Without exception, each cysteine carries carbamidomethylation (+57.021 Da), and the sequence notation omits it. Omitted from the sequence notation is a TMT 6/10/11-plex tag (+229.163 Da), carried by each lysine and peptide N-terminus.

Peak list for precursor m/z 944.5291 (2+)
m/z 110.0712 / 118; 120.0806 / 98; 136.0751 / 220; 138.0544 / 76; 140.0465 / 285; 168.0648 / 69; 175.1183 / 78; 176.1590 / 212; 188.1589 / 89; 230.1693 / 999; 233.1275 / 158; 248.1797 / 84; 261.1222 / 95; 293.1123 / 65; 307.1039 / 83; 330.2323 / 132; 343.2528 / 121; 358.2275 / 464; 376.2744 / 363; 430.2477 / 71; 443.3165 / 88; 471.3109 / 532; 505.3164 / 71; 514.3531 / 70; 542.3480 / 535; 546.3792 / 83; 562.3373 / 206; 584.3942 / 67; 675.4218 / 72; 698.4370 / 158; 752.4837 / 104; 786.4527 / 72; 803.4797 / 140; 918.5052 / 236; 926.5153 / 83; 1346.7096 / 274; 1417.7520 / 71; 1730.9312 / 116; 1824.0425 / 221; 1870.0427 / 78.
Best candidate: QLAPIW(+31.99)DQLGEK
Assignment confidence: 90%
Mods: dioxidation on W6
Elemental formula: C80[13C]8H140N18[15N]2O25
Calculated monoisotopic mass: 1887.0508 Da
Precursor mass error: -3.8 ppm
Backbone bonds with an ion: 10 of 11
Organism: Nematostella vectensis
Measured neutral mass: 1887.044 Da
Residues the ladder does not order: P4-I5
Identified fragments:
| m/z | ion |
|---|---|
| 230.17 | intact tag |
| 542.35 | b3+ |
| 471.31 | b2+ |
| 358.23 | b1+ |
| 376.27 | y1+ |
| 1346.71 | y9+ |
| 918.51 | y6+ |
| 562.34 | y3+ |
| 803.48 | y5+ |
| 330.23 | a1+ |
| 752.48 | b5+ |
| 443.32 | a2+ |
| 786.45 | y5-NH3+ |
| 675.42 | y4+ |
| 1417.75 | y10+ |
| 505.32 | y2+ |
| 514.35 | a3+ |

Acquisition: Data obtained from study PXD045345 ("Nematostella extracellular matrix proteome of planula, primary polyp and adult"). Species of origin: Nematostella vectensis. The sample: material: decellularized mesoglea (extracellular matrix). The digesting enzyme was trypsin. Recorded on Q Exactive.